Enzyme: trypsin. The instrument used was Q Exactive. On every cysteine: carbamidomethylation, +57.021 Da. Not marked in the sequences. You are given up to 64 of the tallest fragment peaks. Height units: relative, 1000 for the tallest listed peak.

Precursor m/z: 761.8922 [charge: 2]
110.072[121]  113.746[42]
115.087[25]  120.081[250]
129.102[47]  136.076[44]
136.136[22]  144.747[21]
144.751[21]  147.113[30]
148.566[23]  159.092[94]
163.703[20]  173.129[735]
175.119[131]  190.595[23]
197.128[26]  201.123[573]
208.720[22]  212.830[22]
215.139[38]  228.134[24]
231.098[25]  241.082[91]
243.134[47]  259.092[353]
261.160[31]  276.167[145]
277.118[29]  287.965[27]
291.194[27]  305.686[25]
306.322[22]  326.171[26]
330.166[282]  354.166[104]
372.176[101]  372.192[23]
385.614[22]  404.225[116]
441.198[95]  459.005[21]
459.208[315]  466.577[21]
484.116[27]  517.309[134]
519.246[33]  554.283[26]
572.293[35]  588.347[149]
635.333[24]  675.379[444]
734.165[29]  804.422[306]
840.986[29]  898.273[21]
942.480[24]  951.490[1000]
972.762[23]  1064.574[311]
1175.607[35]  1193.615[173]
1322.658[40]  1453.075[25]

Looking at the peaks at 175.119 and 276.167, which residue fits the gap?
The distance between the peaks is 101.048, which fits the residue mass of threonine (T), 101.048.

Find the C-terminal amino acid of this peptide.
Arginine (R)

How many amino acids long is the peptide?
Peptide length = 13 residues.

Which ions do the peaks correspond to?
175.12 y1 +R; 276.17 y2 +T; 404.23 y3 +Q; 517.31 y4 +I; 588.35 y5 +A; 675.38 y6 +S; 804.42 y7 +E; 951.49 y8 +F; 1064.57 y9 +I; 1193.62 y10 +E; 1322.66 y11 +E; 201.12 b2 +SL; 330.17 b3 +E; 459.21 b4 +E; 572.29 b5 +I; 1175.61 y10-H2O; 441.20 b4-H2O; 554.28 b5-H2O; 173.13 a2; 215.14 internal LE-CO; 231.10 internal EE-CO; 241.08 internal EE-H2O; 243.13 internal LE; 259.09 internal EE; 261.16 internal IF; 277.12 internal FE; 354.17 internal LEE-H2O; 372.18 internal LEE; 519.25 internal EEIF; 120.08 imm. F

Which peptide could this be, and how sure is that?
  SLEEIFESAIQTR - 0.99

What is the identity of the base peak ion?
m/z 951.490 is labelled y8, which refers to the last 8 residues (FESAIQTR), charge 1+.

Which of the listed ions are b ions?
b2, b3, b4 and b5.

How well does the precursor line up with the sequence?
Calculated m/z: 761.8910; error: +1.5 ppm.